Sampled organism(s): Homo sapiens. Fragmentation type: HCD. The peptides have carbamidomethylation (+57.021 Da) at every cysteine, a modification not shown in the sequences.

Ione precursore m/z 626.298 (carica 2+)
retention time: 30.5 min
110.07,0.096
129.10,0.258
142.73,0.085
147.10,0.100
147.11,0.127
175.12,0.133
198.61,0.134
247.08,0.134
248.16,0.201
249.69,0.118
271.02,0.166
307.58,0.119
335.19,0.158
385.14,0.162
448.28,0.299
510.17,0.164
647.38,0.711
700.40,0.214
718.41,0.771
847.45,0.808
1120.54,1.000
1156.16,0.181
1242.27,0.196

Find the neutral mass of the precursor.
Evaluating 2 × (m/z − 1.00728) gives 1250.581 Da.

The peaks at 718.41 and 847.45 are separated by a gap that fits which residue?
The peaks are 129.04 apart, matching glutamate (E) with residue mass 129.04.

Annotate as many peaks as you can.
ion	m/z
y1 +K	147.11
y2 +T	248.16
y3 +S	335.19
y4 +L	448.28
y6 +AQ	647.38
y7 +A	718.41
y8 +E	847.45
y11 +N[Deamidated]GT	1120.54
b2 +MN[Deamidated]	247.08
y1-H2O	129.10
y7-H2O	700.40

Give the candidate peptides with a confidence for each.
MN[Deamidated]GTEAAQLSTK, probability 99%

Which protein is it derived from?
Serine/threonine-protein kinase STK11 (STK11, Q15831), residues 392 to 403.

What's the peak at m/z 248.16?
The ion at m/z 248.16 is y2, corresponding to the last 2 residues (TK), charge 1+.

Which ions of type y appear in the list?
y1, y2, y3, y4, y6, y7, y8 and y11.

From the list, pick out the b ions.
b2.